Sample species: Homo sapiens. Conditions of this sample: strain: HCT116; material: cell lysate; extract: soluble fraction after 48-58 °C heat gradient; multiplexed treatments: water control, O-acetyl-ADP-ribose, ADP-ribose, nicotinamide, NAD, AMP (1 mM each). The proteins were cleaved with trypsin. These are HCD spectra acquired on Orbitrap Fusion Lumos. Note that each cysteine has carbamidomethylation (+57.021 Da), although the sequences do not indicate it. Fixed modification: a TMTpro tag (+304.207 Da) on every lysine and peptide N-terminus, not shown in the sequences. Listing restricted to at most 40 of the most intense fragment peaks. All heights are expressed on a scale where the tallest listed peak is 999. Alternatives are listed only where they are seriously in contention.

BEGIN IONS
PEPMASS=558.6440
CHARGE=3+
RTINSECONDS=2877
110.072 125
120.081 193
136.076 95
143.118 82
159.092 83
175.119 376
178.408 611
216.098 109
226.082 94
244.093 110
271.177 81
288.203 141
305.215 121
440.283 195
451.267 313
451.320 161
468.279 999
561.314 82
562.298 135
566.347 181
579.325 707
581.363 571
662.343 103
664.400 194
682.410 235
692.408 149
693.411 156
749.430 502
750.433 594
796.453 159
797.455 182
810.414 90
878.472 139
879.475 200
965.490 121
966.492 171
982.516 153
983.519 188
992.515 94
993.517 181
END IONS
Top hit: YLTNEGIQYLR
Probability correct: 99%
Mods: only the fixed ones
Formula: C70[13C]7H121N17[15N]2O22
Calculated mass: 1672.9109 Da
Precursor error: -0.4 ppm
Share of listed intensity explained: 66%
Bond coverage: 10 of 10
From protein: Small ribosomal subunit protein eS10 (RPS10, P46783)
Organism: Homo sapiens
Precursor neutral mass: 1672.910 Da
Annotation:
mz,ion
175.119,y1
288.203,y2
451.267,y3
579.325,y4
692.408,y5
749.430,y6
878.472,y7
992.515,y8
468.279,b1
581.363,b2
682.410,b3
796.453,b4
982.516,b6
271.177,y2-NH3
561.314,y4-H2O
562.298,y4-NH3
664.400,b3-H2O
965.490,b6-NH3
440.283,a1
216.098,internal TN
226.082,internal NE-H2O
244.093,internal NE
136.076,imm. Y
305.215,cleaved tag
983.519,b6 13C